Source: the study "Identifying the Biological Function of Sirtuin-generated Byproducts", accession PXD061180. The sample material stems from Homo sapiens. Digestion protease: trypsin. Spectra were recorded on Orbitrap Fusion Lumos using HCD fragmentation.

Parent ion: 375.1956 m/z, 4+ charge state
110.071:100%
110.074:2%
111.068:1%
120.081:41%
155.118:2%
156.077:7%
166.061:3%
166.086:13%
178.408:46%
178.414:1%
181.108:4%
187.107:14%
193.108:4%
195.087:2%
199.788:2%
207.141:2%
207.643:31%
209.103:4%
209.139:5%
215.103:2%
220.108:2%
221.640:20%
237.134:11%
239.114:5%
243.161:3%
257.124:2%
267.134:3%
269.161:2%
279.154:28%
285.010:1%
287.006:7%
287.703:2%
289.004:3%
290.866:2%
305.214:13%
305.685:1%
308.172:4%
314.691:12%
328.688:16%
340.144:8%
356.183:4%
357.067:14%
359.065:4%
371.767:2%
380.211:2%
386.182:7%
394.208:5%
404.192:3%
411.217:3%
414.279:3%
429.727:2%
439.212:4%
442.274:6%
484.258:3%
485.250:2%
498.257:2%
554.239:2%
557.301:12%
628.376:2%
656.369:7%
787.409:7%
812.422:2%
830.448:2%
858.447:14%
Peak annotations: {"166.086": "y1 +F", "267.134": "y2 +T", "404.192": "y3 +H", "356.183": "y6²⁺ +AHV", "442.274": "b1 +(tmtpro)-H", "221.640": "b1²⁺", "557.301": "b2 +D", "279.154": "b2²⁺", "656.369": "b3 +V", "328.688": "b3²⁺", "787.409": "b4 +M", "394.208": "b4²⁺", "858.447": "b5 +A", "429.727": "b5²⁺", "498.257": "b6²⁺ +H", "411.217": "b8³⁺ +VH", "386.182": "y3-H2O", "485.250": "y4-H2O", "414.279": "a1", "628.376": "a3", "830.448": "a5", "181.108": "internal AH-CO", "187.107": "internal DV-CO", "209.103": "internal AH", "209.139": "internal HV-CO", "215.103": "internal DV", "237.134": "internal HV", "239.114": "internal HT", "308.172": "internal AHV", "340.144": "internal MAH", "439.212": "internal VMAH", "110.071": "H immonium", "120.081": "F immonium", "305.214": "cleaved tag"}
Best candidate: (tmtpro)-HDVMAHVHTF (0.99)
Modifications: a TMTpro tag on the N-terminus; Monoisotopic mass: 1496.7519 Da; Bond coverage: 9 of 9; Protein match: Adenylosuccinate lyase (ADSL, P30566); Neutral mass: 1496.753 Da; Termini: one end was not made by the enzyme; Residues the ladder does not order: none